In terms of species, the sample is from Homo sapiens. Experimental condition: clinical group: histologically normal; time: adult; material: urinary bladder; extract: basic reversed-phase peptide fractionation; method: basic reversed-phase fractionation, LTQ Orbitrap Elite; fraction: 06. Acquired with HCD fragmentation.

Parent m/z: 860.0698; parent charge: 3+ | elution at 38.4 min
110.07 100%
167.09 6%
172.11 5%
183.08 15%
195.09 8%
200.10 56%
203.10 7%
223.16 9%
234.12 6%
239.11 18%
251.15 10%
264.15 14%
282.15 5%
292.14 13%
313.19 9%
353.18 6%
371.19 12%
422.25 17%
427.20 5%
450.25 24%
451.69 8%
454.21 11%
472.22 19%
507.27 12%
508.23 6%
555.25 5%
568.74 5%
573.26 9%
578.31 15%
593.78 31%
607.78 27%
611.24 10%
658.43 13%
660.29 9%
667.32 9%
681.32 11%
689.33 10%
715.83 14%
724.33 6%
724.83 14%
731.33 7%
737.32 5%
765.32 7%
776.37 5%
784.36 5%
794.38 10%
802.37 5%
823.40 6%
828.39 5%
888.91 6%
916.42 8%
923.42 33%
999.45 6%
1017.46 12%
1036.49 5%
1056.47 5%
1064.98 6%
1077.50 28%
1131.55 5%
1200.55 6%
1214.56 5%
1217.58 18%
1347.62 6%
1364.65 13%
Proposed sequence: AQLHGASEEPGHFSLTNAASTHTTN [0.99]
Modified residues: none
Formula: C108H164N34O40
Bond coverage: 18 of 24
Source protein: Basement membrane-specific heparan sulfate proteoglycan core protein (HSPG2, P98160)
Location: 941-965
Protein's organism: Homo sapiens
Measured neutral mass: 2577.188 Da
Residues the ladder does not order: A1-Q2, S7-E8, P10-G11, H22-N25
Annotated peaks: imm H = 110.07 | b2 = 200.10 | b9 = 923.42 | b11 = 1077.50 | b12++ = 607.78 | b4 = 450.25 | y4 = 472.22 | y12 = 1217.58 | int. TH = 239.11 | a4 = 422.25 | b6 = 578.31 | b2-NH3 = 183.08 | b14-H2O++ = 715.83 | b14++ = 724.83 | y13 = 1364.65 | int. PGH = 292.14 | y10 = 1017.46 | b5 = 507.27 | b13++ = 681.32 | y4-H2O = 454.21 | int. LH = 251.15 | b8 = 794.38 | int. LH-CO = 223.16 | b3 = 313.19 | y5 = 573.26 | y6 = 660.29 | int. HG = 195.09 | y9 = 916.42 | y7 = 731.33 | int. TT = 203.10 | y12-NH3 = 1200.55 | int. HG-CO = 167.09 | b17++ = 888.91 | y10-H2O = 999.45 | y21++ = 1064.98 | y13-NH3 = 1347.62 | a2 = 172.11 | y5-H2O = 555.25 | b8-H2O = 776.37 | y8 = 802.37 | y21-NH3++ = 1056.47 | b12 = 1214.56 | int. STHT = 427.20 | y16++ = 828.39 | y8-H2O = 784.36